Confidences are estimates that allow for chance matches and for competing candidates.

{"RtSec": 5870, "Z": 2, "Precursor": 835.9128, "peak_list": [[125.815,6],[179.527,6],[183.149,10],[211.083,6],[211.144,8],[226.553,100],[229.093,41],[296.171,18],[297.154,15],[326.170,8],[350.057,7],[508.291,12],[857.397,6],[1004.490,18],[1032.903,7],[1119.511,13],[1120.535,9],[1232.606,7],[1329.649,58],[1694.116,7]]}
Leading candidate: GNGIPLDFFSDVYAR
Reliability: probable
Modified residues: none; Formula: C77H111N19O23; Theoretical neutral mass: 1669.8100 Da; Precursor error: +0.6 ppm; Bonds covered: 6 of 14; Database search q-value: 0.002; Measured neutral mass: 1669.811 Da
Peak assignments: 183.149: int(IP-28); 211.083: b3-18; 211.144: int(IP); 229.093: b3; 326.170: int(PLD); 508.291: y4; 1004.490: y8; 1119.511: y9; 1232.606: y10; 1329.649: y11

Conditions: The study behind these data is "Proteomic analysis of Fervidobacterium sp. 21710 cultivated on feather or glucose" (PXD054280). Sample conditions: organism: Fervidobacterium sp; strain: DSM 21710; genome: CP126500. Protease for the digest: trypsin. Instrument for these spectra: Orbitrap Exploris 480.